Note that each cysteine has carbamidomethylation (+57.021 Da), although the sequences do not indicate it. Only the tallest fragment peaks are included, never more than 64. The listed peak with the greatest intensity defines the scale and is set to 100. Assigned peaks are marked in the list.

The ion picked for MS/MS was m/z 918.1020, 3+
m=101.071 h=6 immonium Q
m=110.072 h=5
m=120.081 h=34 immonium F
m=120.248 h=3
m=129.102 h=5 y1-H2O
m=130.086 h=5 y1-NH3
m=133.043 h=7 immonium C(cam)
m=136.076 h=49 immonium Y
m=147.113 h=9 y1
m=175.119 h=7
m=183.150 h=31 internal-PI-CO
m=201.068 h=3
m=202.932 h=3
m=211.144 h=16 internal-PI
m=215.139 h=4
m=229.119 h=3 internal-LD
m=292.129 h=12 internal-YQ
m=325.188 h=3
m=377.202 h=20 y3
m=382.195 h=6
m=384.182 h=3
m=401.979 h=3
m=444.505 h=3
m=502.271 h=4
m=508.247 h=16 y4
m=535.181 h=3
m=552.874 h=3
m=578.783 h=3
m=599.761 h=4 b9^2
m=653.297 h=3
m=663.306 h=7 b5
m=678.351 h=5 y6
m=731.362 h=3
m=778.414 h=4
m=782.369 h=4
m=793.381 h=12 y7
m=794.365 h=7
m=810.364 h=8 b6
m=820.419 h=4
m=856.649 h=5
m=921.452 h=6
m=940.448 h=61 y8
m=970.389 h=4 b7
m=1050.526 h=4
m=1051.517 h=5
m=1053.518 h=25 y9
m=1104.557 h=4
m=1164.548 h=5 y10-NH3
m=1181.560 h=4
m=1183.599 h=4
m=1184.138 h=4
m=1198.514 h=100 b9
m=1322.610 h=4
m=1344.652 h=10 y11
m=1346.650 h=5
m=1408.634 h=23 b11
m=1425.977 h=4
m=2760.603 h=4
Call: RAFCQFCLDPIYQIFDAVMTEK 99%
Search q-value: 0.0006 | From protein: Elongation factor 2 (Tb10.70.2650, Q38BE4)

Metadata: Biological source: Trypanosoma brucei. Protease used: trypsin. The data come from Q Exactive. Fragment m/z values are singly charged equivalents where a charge could be assigned, and as recorded otherwise.